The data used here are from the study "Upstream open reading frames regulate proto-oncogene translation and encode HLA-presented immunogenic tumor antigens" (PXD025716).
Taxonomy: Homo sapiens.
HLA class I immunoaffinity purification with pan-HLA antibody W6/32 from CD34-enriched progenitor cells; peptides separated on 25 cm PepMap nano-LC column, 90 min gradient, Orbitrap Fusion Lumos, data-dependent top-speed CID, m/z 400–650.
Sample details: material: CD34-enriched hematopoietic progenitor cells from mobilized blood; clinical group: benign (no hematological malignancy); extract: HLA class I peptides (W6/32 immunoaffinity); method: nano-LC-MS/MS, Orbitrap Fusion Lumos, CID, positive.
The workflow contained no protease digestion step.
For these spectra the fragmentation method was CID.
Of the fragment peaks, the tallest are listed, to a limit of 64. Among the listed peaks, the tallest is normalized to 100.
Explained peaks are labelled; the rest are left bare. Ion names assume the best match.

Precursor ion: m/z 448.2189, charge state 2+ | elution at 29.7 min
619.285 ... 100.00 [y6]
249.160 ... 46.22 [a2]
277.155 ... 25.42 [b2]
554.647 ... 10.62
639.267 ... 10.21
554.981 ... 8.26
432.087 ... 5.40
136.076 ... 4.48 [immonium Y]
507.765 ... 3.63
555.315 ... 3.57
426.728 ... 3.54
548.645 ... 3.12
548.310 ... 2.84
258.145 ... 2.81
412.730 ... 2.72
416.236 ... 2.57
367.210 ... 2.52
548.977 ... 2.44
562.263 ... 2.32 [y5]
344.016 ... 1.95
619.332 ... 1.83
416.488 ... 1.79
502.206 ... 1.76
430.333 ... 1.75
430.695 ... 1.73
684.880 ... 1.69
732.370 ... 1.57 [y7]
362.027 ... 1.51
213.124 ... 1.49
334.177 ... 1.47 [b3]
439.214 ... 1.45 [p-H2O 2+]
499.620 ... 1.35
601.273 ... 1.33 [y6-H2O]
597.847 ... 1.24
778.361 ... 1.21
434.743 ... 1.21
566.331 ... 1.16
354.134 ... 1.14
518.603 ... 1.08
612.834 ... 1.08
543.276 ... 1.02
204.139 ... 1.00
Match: YIGGSHYV
Confidence: very high, 99%
Molecular formula: C42H58N10O12 | Calculated monoisotopic mass: 894.4236 Da | Matched intensity: 67% | Backbone bonds with an ion: 3 of 7 | Source protein: Nuclear transcription factor Y subunit beta (NFYB, P25208) | Position in protein: 21-28 | Organism: Homo sapiens | Observed mass: 894.423 Da
Likely also present: SAVPSTSTM[Oxidation], 2+, precursor 448.71. Ions: b3 (258.145); y3 (354.134); b6 (543.276); y6 (639.267)